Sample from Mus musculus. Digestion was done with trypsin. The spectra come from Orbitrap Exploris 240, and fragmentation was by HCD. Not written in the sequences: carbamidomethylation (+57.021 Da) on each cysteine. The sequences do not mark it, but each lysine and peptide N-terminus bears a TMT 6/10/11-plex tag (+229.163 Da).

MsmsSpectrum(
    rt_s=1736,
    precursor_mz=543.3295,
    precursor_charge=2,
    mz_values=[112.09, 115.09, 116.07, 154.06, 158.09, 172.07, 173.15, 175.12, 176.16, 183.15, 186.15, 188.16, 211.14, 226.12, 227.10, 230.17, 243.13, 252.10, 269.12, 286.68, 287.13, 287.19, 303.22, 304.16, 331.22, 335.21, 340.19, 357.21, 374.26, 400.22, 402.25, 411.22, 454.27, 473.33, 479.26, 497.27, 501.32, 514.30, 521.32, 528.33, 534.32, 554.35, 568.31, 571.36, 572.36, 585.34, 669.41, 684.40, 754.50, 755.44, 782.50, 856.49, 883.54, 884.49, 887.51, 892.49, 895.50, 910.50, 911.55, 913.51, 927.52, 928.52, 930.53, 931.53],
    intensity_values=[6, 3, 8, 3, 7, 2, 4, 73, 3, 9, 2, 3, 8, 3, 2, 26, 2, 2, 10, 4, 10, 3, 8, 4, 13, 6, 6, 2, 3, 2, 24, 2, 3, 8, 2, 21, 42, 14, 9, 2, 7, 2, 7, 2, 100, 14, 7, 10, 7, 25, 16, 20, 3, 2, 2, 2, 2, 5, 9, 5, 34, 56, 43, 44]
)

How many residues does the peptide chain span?
Residue count: 8.

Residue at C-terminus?
The residue is arginine (R).

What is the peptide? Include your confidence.
TAVAPIER
Match probability: 99%

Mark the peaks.
Imm-R-NH3 at 112.09; y1-NH3 at 158.09; y1 at 175.12; internal PI-CO at 183.15; internal PI at 211.14; whole tag at 230.17; internal IE at 243.13; y2-NH3 at 287.13; a1 at 303.22; y2 at 304.16; b1 at 331.22; internal PIE at 340.19; a2 at 374.26; y3-NH3 at 400.22; b2 at 402.25; internal APIE at 411.22; a3 at 473.33; y4-NH3 at 497.27; b3 at 501.32; y4 at 514.30; parent-H2O++ at 534.32; b4-H2O at 554.35; y5-NH3 at 568.31; b4 at 572.36; y5 at 585.34; b5 at 669.41; y6 at 684.40; a6 at 754.50; y7 at 755.44; b6 at 782.50; a7 at 883.54; b7 at 911.55

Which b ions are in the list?
b1, b2, b3, b4, b5, b6 and b7.